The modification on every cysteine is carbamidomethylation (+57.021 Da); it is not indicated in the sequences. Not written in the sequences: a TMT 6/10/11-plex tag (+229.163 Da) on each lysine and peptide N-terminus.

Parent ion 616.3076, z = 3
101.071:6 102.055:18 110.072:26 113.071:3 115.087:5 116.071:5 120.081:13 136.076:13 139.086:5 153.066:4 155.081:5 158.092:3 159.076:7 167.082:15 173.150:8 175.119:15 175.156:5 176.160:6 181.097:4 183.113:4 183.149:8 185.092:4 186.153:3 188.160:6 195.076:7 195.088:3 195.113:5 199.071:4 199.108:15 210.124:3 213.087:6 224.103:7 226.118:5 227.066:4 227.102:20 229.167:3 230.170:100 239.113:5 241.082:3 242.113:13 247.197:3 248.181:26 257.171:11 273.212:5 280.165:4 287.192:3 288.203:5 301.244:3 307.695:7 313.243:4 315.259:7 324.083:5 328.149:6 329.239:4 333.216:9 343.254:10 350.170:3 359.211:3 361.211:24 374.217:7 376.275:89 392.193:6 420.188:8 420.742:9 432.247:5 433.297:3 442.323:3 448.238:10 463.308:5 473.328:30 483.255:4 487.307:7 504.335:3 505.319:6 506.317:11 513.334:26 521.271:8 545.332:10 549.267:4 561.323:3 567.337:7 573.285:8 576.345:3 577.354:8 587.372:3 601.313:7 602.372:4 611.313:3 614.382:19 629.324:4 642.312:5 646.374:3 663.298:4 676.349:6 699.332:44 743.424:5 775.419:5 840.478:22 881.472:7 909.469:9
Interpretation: MPDS[Phospho]GPLPETHK [99%]
Explained intensity: 45%; Organism: Homo sapiens; Order not fixed by the main ion series: P2-D3, S4-L7
Explained peaks:
102.06: imm(E)
110.07: imm(H)
230.17: whole tag
257.17: y2++
307.70: y3++
328.15: internal-PET
333.22: a1
361.21: b1
376.28: y1
420.74: y5++
513.33: y2
573.29: b3
614.38: y3
642.31: b4-H3PO4
699.33: b5-H3PO4
743.42: y4
840.48: y5
909.47: b7-H3PO4

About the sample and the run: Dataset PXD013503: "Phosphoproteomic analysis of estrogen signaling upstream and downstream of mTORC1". Sampled organism(s): Homo sapiens. Experimental condition: strain: MCF-7; material: cells; mixed conditions: estrogen; estrogen plus rapamycin. The peptides were measured on Q Exactive.